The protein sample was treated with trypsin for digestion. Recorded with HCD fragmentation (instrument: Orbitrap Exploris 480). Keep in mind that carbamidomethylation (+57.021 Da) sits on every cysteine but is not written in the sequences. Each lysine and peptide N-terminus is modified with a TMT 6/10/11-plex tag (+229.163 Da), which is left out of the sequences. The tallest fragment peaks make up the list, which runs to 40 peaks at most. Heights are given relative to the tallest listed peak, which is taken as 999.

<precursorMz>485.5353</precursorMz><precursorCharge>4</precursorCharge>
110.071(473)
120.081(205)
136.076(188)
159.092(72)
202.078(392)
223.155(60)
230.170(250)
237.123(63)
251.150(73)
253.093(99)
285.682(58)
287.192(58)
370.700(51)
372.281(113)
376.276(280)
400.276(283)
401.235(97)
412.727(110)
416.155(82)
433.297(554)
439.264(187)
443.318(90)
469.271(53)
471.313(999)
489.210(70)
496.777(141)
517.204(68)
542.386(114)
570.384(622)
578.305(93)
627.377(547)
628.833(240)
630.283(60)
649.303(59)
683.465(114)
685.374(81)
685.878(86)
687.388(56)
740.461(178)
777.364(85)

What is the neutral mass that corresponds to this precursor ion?
It comes to 1938.112 Da, via (m/z − 1.00728) × 4.

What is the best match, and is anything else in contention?
GIAVLTYDHLGHGK 0.99

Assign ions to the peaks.
b3 = 471.313, b4 = 570.384, y2 = 433.297, y4 = 627.377, imm H = 110.071, b2 = 400.276, y1 = 376.276, tag ion = 230.170, y9^2 = 628.833, imm Y = 136.076, y6^2 = 439.264, y5 = 740.461, y7^2 = 496.777, a4 = 542.386, b5 = 683.465, a2 = 372.281, internal DH = 253.093, y8^2 = 578.305, a3 = 443.318, internal YDH = 416.155, internal HL = 251.150, internal TYDH = 517.204, internal HL-28 = 223.155, y3^2 = 285.682, b1 = 287.192

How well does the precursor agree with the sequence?
That is an error of +1.5 ppm, since the calculated m/z is 485.5346.